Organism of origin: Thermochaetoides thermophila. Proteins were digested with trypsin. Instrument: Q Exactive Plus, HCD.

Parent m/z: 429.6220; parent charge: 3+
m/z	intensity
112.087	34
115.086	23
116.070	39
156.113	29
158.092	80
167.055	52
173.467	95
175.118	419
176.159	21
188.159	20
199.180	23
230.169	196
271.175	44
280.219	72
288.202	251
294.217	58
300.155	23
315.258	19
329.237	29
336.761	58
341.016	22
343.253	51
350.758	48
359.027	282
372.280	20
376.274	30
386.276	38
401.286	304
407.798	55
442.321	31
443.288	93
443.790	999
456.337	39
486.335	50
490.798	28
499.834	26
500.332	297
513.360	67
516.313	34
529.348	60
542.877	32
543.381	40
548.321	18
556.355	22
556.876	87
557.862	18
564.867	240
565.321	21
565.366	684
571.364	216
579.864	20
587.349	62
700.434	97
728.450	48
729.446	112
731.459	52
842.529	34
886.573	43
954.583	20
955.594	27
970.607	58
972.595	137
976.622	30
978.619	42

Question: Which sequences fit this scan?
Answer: [TMT6plex]-K[TMT6plex]LADLLR
Reliability: near certain, 99%
Not ruled out: none

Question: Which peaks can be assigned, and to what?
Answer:
y1 175.12
y2 288.20
y3 401.29
y4 516.31
y5 587.35
y6 700.43
b1^2+ 294.22
b2^2+ 350.76
b3^2+ 386.28
b4 886.57
b4^2+ 443.79
b5^2+ 500.33
b6^2+ 556.88
y1-NH3 158.09
y2-NH3 271.18
LAD internal 300.16
immonium R-NH3 112.09
tag ion 230.17

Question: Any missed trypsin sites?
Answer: Total missed: 1 (after K1).

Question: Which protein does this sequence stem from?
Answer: Putative nucleotide exchange factor (CTHT_0062080, G0SE16, Chaetomium thermophilum), residues 4 to 10.

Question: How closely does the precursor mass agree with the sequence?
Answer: By calculation the m/z is 429.6235, which means an error of -3.6 ppm.

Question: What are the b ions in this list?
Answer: b1, b2, b3, b4, b5 and b6.